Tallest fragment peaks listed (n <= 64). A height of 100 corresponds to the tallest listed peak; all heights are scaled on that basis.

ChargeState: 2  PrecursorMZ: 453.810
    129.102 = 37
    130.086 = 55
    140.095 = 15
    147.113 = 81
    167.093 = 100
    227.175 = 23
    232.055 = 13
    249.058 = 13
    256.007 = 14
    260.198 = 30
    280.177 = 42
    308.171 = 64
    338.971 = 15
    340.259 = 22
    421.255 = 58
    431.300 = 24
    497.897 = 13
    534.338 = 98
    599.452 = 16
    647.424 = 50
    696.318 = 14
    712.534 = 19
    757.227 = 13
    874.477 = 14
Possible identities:
1. [+57.0215]-HLILLIK, probability 60%
2. H[+57.0215]LILLIK, probability 30%
The site of the modification is ambiguous.
Matched peaks, taking the likeliest candidate: 147.113 y1 +K, 260.198 y2 +I, 599.452 y5 +ILL, 712.534 y6 +L, 308.171 b2 +[+57.0215]-HL, 421.255 b3 +I, 534.338 b4 +L, 647.424 b5 +L, 129.102 y1-H2O, 130.086 y1-NH3, 167.093 a1, 280.177 a2, 227.175 internal LI, 340.259 internal LIL

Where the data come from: Cleaved with trypsin. Which instrument and fragmentation? Orbitrap Exploris 480 and HCD.